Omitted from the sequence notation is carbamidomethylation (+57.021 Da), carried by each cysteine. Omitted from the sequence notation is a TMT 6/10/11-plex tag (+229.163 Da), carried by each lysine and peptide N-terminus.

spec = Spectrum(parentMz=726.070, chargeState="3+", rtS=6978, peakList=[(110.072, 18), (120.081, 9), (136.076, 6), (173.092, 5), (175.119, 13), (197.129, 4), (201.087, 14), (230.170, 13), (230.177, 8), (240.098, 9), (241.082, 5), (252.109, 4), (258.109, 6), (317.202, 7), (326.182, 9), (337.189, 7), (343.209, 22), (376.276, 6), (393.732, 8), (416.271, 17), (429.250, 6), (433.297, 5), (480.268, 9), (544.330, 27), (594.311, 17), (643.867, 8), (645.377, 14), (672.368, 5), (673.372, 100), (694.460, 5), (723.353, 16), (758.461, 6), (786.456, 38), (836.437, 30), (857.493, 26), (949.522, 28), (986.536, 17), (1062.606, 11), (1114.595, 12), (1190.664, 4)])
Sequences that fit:
1) SVQEIAEQLLLENHPAR, 99%
Modifications: only the fixed ones
Bond coverage: 15 of 16
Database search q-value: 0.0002
Protein match: Dystonin (DST, Q03001)
Residues: 757-773
Taxon: Homo sapiens
Precursor neutral mass: 2175.188 Da
Order not shown by the fragments: P15-A16
Peak identities:
673.372 b4
786.456 b5
836.437 y7
949.522 y8
544.330 b3
857.493 b6
343.209 y3
110.072 H immonium
986.536 b7
594.311 y5
416.271 b2
723.353 y6
201.087 AE internal
645.377 a4
175.119 y1
230.170 cleaved tag
1114.595 b8
1062.606 y9
326.182 y3-17
480.268 y4
240.098 QE-18 internal
317.202 b1
758.461 a5
258.109 QE internal
173.092 AE-28 internal
1190.664 y10
252.109 NH internal

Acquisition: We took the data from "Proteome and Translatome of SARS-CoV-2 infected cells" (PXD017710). Organism of origin: Homo sapiens. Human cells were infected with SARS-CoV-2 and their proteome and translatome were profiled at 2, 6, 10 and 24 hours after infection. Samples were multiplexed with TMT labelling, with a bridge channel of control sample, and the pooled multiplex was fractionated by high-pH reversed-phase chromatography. Sample details: run type: fraction series; material: cells; fraction: 5. Digested with trypsin. These are HCD spectra acquired on Q Exactive HF.